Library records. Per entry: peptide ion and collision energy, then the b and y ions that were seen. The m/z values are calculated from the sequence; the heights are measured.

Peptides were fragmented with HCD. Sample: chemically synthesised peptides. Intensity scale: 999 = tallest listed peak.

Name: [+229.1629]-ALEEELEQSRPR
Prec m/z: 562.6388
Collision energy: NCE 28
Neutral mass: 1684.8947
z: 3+
mz  Rel. Int.  label
175.119  130  y1
214.640  20  y3 2+
258.156  50  y4 2+
272.172  330  y2
301.207  80  b1
322.185  549  y5 2+
386.707  70  y6 2+
414.291  70  b2
428.273  20  y3
443.249  999  y7 2+
507.770  480  y8 2+
515.305  60  y4
543.334  240  b3
572.291  290  y9 2+
636.813  20  y10 2+
643.363  70  y5
672.377  220  b4
707.872  200  b10 2+
756.399  130  b11 2+
772.406  40  y6
801.419  420  b5
914.503  80  b6
1043.546  90  b7

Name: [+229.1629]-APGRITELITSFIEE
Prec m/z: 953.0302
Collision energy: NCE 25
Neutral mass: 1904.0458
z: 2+
mz  Rel. Int.  label
277.103  50  y2
301.207  250  b1
390.187  70  y3
477.782  10  b7 2+
534.324  30  b8 2+
537.255  30  y4
590.866  100  b9 2+
611.383  10  b4
624.288  20  y5
641.390  100  b10 2+
684.906  130  b11 2+
724.467  10  b5
725.335  60  y6
758.440  480  b12 2+
802.930  40  y14 2+
814.982  999  b13 2+
825.514  20  b6
838.419  10  y7
879.504  949  b14 2+
1067.641  20  b8
1180.725  70  b9
1281.773  30  b10
1368.805  20  b11
1515.873  20  b12
1604.853  30  y14
1628.957  10  b13

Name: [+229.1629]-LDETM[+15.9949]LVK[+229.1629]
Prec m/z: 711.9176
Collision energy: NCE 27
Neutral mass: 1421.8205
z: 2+
mz  Rel. Int.  label
343.254  529  b1
376.276  919  y1
458.281  999  b2
475.344  180  y2
587.324  360  b3
588.428  180  y3
688.371  210  b4
735.464  80  y4
835.407  110  b5
836.511  170  y5
948.491  120  b6
965.554  340  y6
1047.559  250  b7
1080.581  170  y7

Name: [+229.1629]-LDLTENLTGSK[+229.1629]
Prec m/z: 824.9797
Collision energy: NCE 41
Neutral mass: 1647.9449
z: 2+
mz  Rel. Int.  label
343.254  210  b1
376.276  170  y1
458.281  999  b2
463.308  110  y2
520.329  230  y3
571.365  200  b3
621.377  210  y4
672.413  160  b4
734.461  80  y5
801.456  180  b5
848.504  80  y6
915.498  250  b6
977.547  60  y7
1028.583  60  b7
1078.594  50  y8
1129.630  20  b8
1191.678  30  y9
1306.705  10  y10

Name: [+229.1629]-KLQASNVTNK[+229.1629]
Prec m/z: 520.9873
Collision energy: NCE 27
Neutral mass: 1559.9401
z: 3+
mz  Rel. Int.  label
296.187  60  y3 2+
300.208  110  b3 2+
335.726  100  b4 2+
376.276  130  y1
379.242  80  b5 2+
436.264  100  b6 2+
471.349  190  b2
485.798  440  b7 2+
490.319  380  y2
536.322  50  b8 2+
591.366  999  y3
599.408  160  b3
670.445  110  b4
690.435  160  y4
757.477  40  b5
804.478  70  y5
871.520  90  b6
891.510  40  y6

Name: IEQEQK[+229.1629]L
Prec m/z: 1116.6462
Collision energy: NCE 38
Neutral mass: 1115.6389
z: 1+
mz  Rel. Int.  label
132.102  93  y1
243.134  418  b2
371.193  116  b3
746.461  999  y4
874.520  604  y5
985.552  465  b6
1003.562  349  y6